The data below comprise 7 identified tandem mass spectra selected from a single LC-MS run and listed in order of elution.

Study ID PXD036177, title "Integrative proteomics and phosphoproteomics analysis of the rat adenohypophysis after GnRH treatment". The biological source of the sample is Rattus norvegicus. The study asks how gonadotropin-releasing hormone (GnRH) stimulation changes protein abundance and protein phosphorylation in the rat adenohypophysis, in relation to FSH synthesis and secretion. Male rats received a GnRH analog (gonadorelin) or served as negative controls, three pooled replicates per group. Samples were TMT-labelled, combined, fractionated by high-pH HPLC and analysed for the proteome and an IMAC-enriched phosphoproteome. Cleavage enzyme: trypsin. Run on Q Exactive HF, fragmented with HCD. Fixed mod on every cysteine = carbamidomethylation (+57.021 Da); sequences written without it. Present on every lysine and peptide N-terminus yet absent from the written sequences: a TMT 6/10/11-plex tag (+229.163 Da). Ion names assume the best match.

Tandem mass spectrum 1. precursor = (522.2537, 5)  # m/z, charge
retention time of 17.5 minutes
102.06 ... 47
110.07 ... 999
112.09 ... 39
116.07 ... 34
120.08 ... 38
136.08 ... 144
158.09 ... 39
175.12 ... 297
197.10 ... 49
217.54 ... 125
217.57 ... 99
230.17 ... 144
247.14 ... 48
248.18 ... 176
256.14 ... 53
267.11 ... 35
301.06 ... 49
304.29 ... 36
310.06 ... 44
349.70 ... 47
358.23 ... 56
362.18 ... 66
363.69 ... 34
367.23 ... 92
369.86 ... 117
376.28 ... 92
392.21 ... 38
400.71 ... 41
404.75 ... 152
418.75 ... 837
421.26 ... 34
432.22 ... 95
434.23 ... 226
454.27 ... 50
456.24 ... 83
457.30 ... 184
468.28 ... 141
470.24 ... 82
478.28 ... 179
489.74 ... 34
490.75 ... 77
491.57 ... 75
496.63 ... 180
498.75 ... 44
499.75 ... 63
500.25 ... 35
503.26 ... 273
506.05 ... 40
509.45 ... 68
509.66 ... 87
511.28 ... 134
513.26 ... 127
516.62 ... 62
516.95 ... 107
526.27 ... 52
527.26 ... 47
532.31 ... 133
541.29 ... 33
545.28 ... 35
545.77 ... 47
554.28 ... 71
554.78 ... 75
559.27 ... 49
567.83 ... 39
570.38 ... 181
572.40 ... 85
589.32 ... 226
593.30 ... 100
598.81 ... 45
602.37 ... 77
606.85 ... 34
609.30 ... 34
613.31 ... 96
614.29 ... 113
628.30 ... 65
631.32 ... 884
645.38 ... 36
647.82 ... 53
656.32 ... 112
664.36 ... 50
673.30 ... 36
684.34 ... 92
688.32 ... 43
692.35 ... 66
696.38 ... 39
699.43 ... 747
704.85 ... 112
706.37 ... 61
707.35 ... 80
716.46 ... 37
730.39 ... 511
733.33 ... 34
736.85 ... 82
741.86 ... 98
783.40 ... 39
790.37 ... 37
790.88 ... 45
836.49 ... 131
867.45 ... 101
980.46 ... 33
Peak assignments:
175.12,y1 +R
526.27,y4 +YST
673.30,y5 +M[+15.9949]
688.32,y9(2+)
736.85,y10(2+) +P
491.57,y10(3+)
589.32,b3 +LMD
363.69,b4(2+) +H
783.40,b5 +G
392.21,b5(2+)
456.24,b6(2+) +Q
499.75,b7(2+) +S
158.09,y1-NH3
609.30,y5-CH4SO
656.32,y9-CH4SO(2+)
704.85,y10-CH4SO(2+)
490.75,b7-H2O(2+)
559.27,b8-H2O(2+)
509.45,parent-CH4SO(5+)
110.07,imm(H)
112.09,imm(R-NH3)
136.08,imm(Y)
230.17,cleaved tag
509.66,parent-CH4SO(5+) 13C
Peptide call: LMDHGQSHPDDKDM[+15.9949]YSTR
ID confidence: near certain, 99%
Matched intensity: 25%; Neutral mass: 2606.232 Da

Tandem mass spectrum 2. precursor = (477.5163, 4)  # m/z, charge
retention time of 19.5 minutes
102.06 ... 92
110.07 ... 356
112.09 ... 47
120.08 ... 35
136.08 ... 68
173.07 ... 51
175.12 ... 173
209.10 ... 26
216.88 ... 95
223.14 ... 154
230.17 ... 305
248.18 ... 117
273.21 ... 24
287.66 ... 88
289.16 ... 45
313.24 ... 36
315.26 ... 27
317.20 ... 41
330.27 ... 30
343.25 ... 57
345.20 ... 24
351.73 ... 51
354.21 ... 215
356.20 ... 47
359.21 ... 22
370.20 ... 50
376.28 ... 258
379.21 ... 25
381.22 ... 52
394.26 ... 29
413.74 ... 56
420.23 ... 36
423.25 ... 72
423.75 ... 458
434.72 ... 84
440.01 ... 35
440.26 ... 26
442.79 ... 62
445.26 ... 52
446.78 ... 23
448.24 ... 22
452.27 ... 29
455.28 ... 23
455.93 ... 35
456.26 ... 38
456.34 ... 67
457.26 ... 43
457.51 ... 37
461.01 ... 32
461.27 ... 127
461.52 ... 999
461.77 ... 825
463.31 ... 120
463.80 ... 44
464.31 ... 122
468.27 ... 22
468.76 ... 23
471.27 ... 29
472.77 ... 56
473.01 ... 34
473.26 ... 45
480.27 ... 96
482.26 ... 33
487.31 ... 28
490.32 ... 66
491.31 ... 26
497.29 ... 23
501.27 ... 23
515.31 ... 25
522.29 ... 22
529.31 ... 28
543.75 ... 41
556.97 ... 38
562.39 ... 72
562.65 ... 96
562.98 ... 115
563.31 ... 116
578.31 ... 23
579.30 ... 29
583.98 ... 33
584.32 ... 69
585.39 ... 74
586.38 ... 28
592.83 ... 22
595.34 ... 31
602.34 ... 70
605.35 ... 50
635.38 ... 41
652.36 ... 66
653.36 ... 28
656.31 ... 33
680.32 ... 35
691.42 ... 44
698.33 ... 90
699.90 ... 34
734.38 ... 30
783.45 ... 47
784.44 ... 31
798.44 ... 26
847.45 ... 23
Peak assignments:
175.12,y1 +R
445.26,y3 +NR
223.14,y3(2+)
287.66,y4(2+) +E
354.21,y6(3+) +KE
343.25,b1 +I
456.34,b2 +L
847.45,b5 +EM[+15.9949]D
578.31,b10(3+)
522.29,y6-NH3(2+)
315.26,a1
461.52,parent-CH4SO(4+)
473.01,parent-H2O(4+)
473.26,parent-NH3(4+)
102.06,imm(E)
112.09,imm(R-NH3)
230.17,cleaved tag
461.77,parent-CH4SO(4+) 13C
Peptide call: ILEM[+15.9949]DKEENRR
ID confidence: very likely, 90%
Matched intensity: 40%; Neutral mass: 1906.036 Da

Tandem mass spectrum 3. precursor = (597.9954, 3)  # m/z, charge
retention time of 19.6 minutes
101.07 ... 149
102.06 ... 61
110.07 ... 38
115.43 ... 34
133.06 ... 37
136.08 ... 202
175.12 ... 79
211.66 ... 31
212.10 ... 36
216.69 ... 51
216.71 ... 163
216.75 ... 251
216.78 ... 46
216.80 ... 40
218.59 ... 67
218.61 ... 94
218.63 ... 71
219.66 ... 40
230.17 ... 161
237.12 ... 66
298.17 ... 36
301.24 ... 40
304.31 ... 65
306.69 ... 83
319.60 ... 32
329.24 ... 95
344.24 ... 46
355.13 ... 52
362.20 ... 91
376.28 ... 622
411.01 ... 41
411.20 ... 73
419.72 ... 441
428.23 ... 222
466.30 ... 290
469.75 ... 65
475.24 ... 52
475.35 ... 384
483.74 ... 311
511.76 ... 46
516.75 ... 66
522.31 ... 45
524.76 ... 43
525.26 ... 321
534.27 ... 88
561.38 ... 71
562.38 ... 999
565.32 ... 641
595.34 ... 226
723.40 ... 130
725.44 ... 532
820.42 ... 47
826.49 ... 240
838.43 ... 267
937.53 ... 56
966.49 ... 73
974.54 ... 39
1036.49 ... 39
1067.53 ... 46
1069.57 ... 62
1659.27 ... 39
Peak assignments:
376.28,y1 +K
475.35,y2 +V
562.38,y3 +S
725.44,y4 +Y
826.49,y5 +T
1069.57,y7 +DQ
329.24,b1 +V
466.30,b2 +H
595.34,b3 +E
298.17,b3(2+)
723.40,b4 +Q
362.20,b4(2+)
838.43,b5 +D
419.72,b5(2+)
966.49,b6 +Q
483.74,b6(2+)
1067.53,b7 +T
534.27,b7(2+)
937.53,y6-NH3
820.42,b5-H2O
411.20,b5-NH3(2+)
475.24,b6-NH3(2+)
525.26,b7-H2O(2+)
301.24,a1
101.07,imm(Q)
102.06,imm(E)
110.07,imm(H)
136.08,imm(Y)
230.17,cleaved tag
Peptide call: VHEQDQTYSVK
ID confidence: near certain, 99%
Matched intensity: 69%; Neutral mass: 1790.964 Da

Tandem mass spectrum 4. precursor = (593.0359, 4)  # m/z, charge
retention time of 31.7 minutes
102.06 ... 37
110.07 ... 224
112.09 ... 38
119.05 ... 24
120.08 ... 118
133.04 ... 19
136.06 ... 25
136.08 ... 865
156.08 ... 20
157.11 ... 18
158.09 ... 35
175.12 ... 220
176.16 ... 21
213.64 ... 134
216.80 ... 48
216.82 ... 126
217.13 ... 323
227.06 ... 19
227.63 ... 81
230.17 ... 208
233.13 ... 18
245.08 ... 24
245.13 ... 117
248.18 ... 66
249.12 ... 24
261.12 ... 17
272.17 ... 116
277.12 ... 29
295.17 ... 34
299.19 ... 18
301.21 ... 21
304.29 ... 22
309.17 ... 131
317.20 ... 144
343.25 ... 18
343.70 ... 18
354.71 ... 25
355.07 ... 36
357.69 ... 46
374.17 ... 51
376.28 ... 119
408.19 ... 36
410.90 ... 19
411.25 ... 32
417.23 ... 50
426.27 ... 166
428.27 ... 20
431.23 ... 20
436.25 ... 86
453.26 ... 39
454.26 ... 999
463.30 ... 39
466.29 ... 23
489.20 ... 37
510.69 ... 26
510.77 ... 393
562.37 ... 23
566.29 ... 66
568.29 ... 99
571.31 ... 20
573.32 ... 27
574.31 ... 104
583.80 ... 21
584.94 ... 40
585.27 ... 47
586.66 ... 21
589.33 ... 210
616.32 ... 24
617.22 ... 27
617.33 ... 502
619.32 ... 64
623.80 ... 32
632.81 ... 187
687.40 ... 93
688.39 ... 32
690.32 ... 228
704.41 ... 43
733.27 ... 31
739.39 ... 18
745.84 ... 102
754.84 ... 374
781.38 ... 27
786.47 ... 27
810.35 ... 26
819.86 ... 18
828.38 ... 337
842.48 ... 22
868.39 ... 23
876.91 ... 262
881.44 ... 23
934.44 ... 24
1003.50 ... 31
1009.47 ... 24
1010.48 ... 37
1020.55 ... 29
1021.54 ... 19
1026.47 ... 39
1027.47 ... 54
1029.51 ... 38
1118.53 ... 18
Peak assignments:
175.12,y1 +R
272.17,y2 +P
428.27,y3 +R
1020.55,y8
510.77,y8(2+)
568.29,y9(2+) +D
632.81,y10(2+) +E
690.32,y11(2+) +D
754.84,y12(2+) +E
828.38,y13(2+) +F
876.91,y14(2+) +P
584.94,y14(3+)
317.20,b1 +S
454.26,b2 +H
227.63,b2(2+)
617.33,b3 +Y
309.17,b3(2+)
357.69,b4(2+) +P
431.23,b5(2+) +F
157.11,y1-H2O
158.09,y1-NH3
411.25,y3-NH3
573.32,y4-H2O
574.31,y4-NH3
687.40,y5-NH3
623.80,y10-H2O(2+)
745.84,y12-H2O(2+)
868.39,y14-NH3(2+)
436.25,b2-H2O
426.27,a2
589.33,a3
217.13,internal PF-CO
227.06,internal ED-H2O
233.13,internal YP-CO
245.08,internal ED
245.13,internal PF
249.12,internal FE-CO
261.12,internal YP
277.12,internal FE
374.17,internal PFE
408.19,internal YPF
417.23,internal YRP
489.20,internal PFED
733.27,internal PFEDED
102.06,imm(E)
110.07,imm(H)
112.09,imm(R-NH3)
120.08,imm(F)
133.04,imm(C(cam))
136.08,imm(Y)
230.17,cleaved tag
585.27,y14(3+) 13C
Peptide call: SHYPFEDEDGCVIYRPR
ID confidence: near certain, 99%
Matched intensity: 81%; Neutral mass: 2368.114 Da

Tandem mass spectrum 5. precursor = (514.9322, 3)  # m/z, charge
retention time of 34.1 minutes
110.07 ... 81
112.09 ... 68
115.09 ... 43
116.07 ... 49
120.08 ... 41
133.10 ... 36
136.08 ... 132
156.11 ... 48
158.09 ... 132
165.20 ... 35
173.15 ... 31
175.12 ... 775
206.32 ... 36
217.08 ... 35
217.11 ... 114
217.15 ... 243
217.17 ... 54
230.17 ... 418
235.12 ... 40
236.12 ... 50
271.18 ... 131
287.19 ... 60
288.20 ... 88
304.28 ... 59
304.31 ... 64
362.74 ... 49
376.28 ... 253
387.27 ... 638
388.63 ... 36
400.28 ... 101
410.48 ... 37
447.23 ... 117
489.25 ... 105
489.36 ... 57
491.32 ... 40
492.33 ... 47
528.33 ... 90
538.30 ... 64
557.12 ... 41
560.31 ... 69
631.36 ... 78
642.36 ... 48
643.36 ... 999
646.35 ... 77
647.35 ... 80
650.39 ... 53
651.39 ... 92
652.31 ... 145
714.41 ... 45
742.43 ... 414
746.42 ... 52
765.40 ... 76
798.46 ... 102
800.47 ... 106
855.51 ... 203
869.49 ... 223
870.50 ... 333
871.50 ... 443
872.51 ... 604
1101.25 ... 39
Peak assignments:
175.12,y1 +R
447.23,y4 +GSQ
560.31,y5 +L
631.36,y6 +A
287.19,b1 +G
489.25,b3 +SD
652.31,b4 +Y
765.40,b5 +L
158.09,y1-NH3
112.09,imm(R-NH3)
136.08,imm(Y)
230.17,cleaved tag
Peptide call: GSDYLM[+15.9949]ALGSQR
ID confidence: near certain, 99%
Matched intensity: 25%; Neutral mass: 1541.775 Da

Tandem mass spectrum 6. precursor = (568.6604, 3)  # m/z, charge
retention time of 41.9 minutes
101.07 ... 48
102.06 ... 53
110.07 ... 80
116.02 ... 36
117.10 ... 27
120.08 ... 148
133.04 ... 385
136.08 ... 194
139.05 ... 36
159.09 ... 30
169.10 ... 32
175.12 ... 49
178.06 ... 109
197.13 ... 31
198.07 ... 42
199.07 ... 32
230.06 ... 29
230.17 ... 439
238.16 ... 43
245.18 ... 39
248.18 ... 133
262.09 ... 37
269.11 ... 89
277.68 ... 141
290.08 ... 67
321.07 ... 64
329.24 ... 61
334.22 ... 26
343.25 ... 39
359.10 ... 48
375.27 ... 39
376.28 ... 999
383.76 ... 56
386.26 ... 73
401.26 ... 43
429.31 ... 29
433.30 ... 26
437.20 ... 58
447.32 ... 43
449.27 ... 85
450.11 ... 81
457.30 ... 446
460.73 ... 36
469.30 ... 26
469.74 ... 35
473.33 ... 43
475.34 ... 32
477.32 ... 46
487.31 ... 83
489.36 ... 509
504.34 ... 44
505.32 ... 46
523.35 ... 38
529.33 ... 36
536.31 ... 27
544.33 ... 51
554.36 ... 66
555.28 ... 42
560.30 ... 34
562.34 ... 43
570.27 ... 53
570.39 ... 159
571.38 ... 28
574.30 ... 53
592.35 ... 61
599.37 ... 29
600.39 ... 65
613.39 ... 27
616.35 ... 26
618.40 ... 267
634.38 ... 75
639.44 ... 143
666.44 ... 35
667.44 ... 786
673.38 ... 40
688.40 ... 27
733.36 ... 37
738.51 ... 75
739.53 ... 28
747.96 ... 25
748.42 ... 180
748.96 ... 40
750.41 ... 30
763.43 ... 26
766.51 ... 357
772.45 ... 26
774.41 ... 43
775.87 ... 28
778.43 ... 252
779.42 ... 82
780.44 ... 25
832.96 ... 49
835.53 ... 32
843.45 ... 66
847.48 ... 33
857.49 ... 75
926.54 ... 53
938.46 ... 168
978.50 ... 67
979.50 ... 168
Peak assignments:
376.28,y1 +K
489.36,y2 +I
245.18,y2(2+)
618.40,y3 +E
778.43,y4 +C
938.46,y5 +C
469.74,y5(2+)
329.24,b1 +V
386.26,b2 +G
457.30,b3 +A
554.36,b4 +P
667.44,b5 +L
766.51,b6 +V
926.54,b7 +C
600.39,y3-H2O
460.73,y5-H2O(2+)
639.44,a5
738.51,a6
169.10,internal AP
262.09,internal CE-CO
290.08,internal CE
321.07,internal CC
450.11,internal CCE
102.06,imm(E)
133.04,imm(C(cam))
230.17,cleaved tag
Peptide call: VGAPLVCCEIK
ID confidence: near certain, 99%
Matched intensity: 58%; Neutral mass: 1702.959 Da

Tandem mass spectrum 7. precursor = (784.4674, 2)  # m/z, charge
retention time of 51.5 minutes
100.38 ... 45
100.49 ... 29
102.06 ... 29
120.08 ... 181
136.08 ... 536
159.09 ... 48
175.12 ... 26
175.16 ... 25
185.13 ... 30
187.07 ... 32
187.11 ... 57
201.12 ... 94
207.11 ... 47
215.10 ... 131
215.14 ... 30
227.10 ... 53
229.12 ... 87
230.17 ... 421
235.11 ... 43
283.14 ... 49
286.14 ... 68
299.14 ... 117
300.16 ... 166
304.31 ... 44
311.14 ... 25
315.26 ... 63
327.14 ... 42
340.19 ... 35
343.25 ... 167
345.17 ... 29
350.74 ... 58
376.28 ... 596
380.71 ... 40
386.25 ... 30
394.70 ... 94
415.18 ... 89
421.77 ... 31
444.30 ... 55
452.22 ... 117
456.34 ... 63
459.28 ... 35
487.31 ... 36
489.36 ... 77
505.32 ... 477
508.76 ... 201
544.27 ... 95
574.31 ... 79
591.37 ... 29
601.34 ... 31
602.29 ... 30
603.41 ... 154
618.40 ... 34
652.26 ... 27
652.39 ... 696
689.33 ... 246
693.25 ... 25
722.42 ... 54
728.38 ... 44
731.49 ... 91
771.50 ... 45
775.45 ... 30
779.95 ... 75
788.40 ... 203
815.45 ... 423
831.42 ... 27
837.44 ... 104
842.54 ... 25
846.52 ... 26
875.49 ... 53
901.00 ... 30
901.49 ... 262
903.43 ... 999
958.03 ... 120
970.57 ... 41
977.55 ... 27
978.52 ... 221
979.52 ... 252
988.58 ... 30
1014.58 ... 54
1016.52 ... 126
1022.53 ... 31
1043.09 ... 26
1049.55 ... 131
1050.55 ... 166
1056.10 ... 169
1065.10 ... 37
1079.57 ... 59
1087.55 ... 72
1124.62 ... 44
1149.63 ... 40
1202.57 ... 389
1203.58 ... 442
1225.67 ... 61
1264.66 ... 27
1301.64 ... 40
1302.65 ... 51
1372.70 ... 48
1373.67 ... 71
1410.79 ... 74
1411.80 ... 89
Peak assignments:
376.28,y1 +K
489.36,y2 +L
618.40,y3 +E
731.49,y4 +L
846.52,y5 +D
977.55,y6 +M
1124.62,y7 +F
1225.67,y8 +T
343.25,b1 +L
444.30,b2 +T
591.37,b3 +F
722.42,b4 +M
837.44,b5 +D
1079.57,b7 +LE
315.26,a1
775.45,parent-H2O(2+)
102.06,imm(E)
120.08,imm(F)
230.17,cleaved tag
Peptide call: LTFMDLELK
ID confidence: very likely, 90%
Matched intensity: 18%; Neutral mass: 1566.920 Da
Further peaks fit a co-eluting peptide: TQDDVDIADVAYYFEK (3+, m/z 784.07): b2 459.28, y2 505.32, b3 574.31, y3 652.39, b4 689.33, b5 788.40, y4 815.45, b6 903.43, y5 978.52, b7 1016.52, y6 1049.55, b8 1087.55, b9 1202.57, b10 1301.64